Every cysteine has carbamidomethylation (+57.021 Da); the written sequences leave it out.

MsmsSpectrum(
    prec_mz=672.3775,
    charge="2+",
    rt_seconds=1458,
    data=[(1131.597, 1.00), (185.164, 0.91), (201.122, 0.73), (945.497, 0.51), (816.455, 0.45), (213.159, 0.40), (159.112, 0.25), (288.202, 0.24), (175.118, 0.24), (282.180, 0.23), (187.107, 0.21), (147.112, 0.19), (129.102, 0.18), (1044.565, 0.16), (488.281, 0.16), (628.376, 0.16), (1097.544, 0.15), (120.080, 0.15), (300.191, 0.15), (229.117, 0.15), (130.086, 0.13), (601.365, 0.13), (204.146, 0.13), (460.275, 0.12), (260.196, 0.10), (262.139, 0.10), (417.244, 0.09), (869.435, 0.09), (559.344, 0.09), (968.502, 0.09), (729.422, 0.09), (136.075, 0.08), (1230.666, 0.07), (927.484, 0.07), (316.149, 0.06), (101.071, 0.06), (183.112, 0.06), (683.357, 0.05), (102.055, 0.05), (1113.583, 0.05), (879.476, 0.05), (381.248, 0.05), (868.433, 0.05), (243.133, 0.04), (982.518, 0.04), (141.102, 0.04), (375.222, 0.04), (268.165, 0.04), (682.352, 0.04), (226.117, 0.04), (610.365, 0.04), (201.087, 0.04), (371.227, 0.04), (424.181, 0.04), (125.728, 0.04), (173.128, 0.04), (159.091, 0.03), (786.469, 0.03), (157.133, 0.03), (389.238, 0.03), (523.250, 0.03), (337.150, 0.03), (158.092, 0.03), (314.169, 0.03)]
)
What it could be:
1) IVSVESQLAEIR, probability 99%
Modifications: none | Mass error: -3.9 ppm | Backbone bonds with an ion: 11 of 11 | Measured neutral mass: 1342.740 Da | Peptide ends: one end was not made by the enzyme
Annotated peaks: imm(Q) 101.071; imm(E) 102.055; y1-NH3 158.092; internal VS-CO 159.112; y1 175.118; a2 185.164; internal VS 187.107; internal AE 201.087; internal VE-CO 201.122; b2 213.159; internal VE 229.117; internal EI 243.133; b3-H2O 282.180; y2 288.202; b3 300.191; internal LAE 314.169; internal SVE 316.149; b4-H2O 381.248; y3 417.244; y4 488.281; y5 601.365; y6 729.422; y7 816.455; y8-H2O 927.484; y8 945.497; y9 1044.565; y10-H2O 1113.583; y10 1131.597; y11 1230.666

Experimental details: Organism: Mus musculus. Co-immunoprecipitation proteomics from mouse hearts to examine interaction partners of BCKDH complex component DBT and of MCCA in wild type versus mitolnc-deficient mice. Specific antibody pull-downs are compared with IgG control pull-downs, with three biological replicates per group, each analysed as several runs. Sample conditions: genotype: wild type; treatment: anti-MCCA antibody pull-down. The proteins had been digested by trypsin. Setup: Q Exactive, HCD.